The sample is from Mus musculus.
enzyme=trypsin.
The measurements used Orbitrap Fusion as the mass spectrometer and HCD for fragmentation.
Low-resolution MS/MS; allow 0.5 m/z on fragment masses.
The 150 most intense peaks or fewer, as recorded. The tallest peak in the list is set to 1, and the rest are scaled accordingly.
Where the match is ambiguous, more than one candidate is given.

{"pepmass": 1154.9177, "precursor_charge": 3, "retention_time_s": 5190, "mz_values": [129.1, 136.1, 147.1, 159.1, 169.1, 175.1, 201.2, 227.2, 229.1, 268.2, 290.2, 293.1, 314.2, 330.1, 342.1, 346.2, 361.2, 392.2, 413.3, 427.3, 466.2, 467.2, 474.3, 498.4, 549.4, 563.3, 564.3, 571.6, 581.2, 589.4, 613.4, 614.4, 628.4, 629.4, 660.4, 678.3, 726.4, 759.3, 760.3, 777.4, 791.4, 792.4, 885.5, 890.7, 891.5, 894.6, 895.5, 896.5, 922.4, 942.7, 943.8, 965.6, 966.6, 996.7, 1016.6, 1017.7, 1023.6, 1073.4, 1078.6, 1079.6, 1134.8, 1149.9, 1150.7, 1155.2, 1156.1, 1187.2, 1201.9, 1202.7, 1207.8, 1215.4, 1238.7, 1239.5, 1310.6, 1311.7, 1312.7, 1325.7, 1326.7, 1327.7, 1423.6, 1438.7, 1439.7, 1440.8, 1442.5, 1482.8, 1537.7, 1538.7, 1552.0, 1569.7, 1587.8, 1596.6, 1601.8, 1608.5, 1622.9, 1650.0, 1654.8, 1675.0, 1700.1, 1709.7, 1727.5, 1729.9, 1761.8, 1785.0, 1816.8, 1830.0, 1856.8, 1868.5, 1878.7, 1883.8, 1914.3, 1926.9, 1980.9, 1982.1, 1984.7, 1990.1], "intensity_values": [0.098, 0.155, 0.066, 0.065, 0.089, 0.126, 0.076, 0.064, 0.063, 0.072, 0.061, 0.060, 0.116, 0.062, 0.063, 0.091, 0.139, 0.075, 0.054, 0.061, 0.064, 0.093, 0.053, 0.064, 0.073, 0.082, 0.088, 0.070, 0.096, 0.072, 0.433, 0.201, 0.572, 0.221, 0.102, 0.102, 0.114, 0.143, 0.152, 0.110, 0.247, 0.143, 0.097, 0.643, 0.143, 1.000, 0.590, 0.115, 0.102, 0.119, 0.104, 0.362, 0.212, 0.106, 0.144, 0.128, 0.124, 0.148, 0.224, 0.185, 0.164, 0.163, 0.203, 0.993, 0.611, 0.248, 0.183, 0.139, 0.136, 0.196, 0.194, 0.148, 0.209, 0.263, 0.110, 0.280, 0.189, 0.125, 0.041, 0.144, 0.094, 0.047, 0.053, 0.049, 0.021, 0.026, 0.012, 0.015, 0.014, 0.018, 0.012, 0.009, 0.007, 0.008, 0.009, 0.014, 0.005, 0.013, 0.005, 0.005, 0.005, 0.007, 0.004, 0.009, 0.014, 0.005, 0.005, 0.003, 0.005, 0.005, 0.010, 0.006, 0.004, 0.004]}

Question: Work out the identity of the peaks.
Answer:
ion	m/z
y1-H2O+	129.1
Imm-Y	136.1
y1+	147.1
Imm-W	159.1
b2+	293.1
y3+	346.2
y4-H2O+	427.3
b4+	467.2
y5-H2O+	498.4
b5-H2O+	563.3
b5-NH3+	564.3
b5+	581.2
y6+	613.4
y6+ isotope	614.4
b6+	678.3
y7+	726.4
b7-H2O+	759.3
b7-NH3+	760.3
b7+	777.4
y18++	885.5
b16++	890.7
y9+	894.6
y9+ isotope	895.5
y10+	965.6
y10+ isotope	966.6
b9-H2O+	1016.6
y30+++	1023.6
y11+	1078.6
y11+ isotope	1079.6
y12+	1207.8
y24++	1215.4
y15+	1482.8
b18+	1980.9

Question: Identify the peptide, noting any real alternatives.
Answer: YECANPVAWPHSQLPSSLSTSELAPALPAVAQK
Conf.: near certain
Competing matches: -

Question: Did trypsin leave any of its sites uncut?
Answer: No, none.